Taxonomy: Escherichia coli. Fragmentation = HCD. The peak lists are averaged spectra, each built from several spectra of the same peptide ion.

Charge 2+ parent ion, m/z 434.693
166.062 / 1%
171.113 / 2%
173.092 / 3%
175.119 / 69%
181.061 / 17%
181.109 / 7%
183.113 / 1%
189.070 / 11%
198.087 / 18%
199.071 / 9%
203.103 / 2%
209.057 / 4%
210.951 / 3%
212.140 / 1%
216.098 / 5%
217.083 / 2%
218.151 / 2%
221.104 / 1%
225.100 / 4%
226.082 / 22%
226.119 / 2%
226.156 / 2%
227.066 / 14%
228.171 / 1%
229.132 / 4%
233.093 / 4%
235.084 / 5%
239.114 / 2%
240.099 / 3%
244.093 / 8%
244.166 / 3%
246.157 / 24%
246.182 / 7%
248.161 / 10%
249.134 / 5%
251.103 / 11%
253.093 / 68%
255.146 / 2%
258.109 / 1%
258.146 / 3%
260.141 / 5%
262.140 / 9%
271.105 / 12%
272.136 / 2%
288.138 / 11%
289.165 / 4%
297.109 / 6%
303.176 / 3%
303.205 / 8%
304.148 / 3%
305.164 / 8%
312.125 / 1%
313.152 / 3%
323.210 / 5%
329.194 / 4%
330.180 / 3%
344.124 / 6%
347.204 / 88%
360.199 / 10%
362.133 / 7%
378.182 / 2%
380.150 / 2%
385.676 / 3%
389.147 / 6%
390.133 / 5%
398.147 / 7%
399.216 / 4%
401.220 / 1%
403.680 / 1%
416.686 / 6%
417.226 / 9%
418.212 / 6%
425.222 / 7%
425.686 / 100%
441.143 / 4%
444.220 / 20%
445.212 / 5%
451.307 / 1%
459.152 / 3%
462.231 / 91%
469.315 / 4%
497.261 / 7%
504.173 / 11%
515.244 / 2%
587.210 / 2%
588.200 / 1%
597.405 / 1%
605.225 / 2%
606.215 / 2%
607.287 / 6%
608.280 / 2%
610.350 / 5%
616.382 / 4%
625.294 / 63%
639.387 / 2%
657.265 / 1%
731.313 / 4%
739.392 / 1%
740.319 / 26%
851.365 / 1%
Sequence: QDYDTAR
Reliability: 99%
PTMs: none; Molecular formula: C35H53N11O15; Monoisotopic mass: 867.3723 Da; Explained intensity: 61%; Protein: Multidrug resistance protein MdtE (mdtE, P37636); Protein positions: 137-143; Organism: Escherichia coli
Ions assigned:
p-18^2	425.686
y4	462.231
y3	347.204
y1	175.119
y5	625.294
y6	740.319
y2	246.157
b2-18	226.082
y4-18	444.220
b2-17	227.066
b4-18	504.173
int(DT-18)	199.071
b2	244.093
int(YDT-18)	362.133
b3-18	389.147
y5-18	607.287
a2	216.098
b3-17	390.133
y3-18	329.194
y2-17	229.132
y5-18^2	304.148
int(TA)	173.092
y3-17	330.180
y5^2	313.152
int(DT)	217.083
b5-18	605.225
y5-18 M+1	608.280
int(YDT)	380.150